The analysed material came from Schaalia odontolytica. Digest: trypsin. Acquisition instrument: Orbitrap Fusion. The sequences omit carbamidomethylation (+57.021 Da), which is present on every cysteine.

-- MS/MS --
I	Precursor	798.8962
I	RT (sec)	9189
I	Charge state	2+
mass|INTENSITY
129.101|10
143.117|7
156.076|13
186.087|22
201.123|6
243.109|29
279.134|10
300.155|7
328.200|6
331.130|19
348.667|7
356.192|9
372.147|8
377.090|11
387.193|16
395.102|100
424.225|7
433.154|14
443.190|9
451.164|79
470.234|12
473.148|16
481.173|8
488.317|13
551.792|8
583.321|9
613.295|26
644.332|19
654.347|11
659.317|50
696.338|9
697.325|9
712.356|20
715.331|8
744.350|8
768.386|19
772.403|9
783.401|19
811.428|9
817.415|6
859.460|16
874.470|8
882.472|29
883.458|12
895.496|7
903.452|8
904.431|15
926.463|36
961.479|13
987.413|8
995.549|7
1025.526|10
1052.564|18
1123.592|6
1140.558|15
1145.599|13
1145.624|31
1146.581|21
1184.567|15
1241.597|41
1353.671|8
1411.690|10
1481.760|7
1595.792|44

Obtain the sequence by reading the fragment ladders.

Charge 2+ and m/z 798.8962 put the neutral mass of the precursor at 1595.778 Da.

y ions read from the C-terminal end; the starting point is water plus a proton (19.018):
y1 156.076: +137.058 = H
y3 372.147: +216.071 = a gap that may be D + T, or E + S (this step gives no order)
y4 443.190: +71.043 = A
y6 613.295: +170.105 = a gap that may be A + V, or G + L/I (this step gives no order)
y7 712.356: +99.061 = V
y8 811.428: +99.072 = V
y9 926.463: +115.035 = D
y10 1025.526: +99.063 = V
y11 1140.558: +115.032 = D
y12 1241.597: +101.039 = T
y14 1411.690: +170.093 = a gap that may be A + V, or G + L/I (this step gives no order)
Subtract the last y ion from the whole peptide (MH+): 185.10 = a gap that may be A + N, or G + Q (this step gives no order)

b ladder, read from the N-terminal end, beginning with a proton (1.007):
b2 186.087: +185.080 = a gap that may be A + N, or G + Q (this step gives no order)
b3 243.109: +57.022 = G
b4 356.192: +113.083 = L/I

These steps get as far as <185.080>GLTDVDVV<170.105>A<216.071>H, leaving the gaps open. Leu and Ile weigh the same, so both are written L.

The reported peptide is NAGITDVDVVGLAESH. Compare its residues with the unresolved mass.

185.080 Da is NA, whose residues add up to 185.080.
170.105 Da is GL, whose residues add up to 170.106.
216.071 Da is ES, whose residues add up to 216.075.
The whole peptide comes to 1595.779 Da, against 1595.778 measured.

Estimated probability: 0.99
Fragment matches: 1241.597 is y12, 926.463 is y9, 243.109 is b3, 613.295 is y6, 186.087 is b2, 712.356 is y7, 1140.558 is y11, 156.076 is y1, 1025.526 is y10, 1411.690 is y14, 811.428 is y8, 443.190 is y4, 356.192 is b4, 372.147 is y3, 328.200 is a4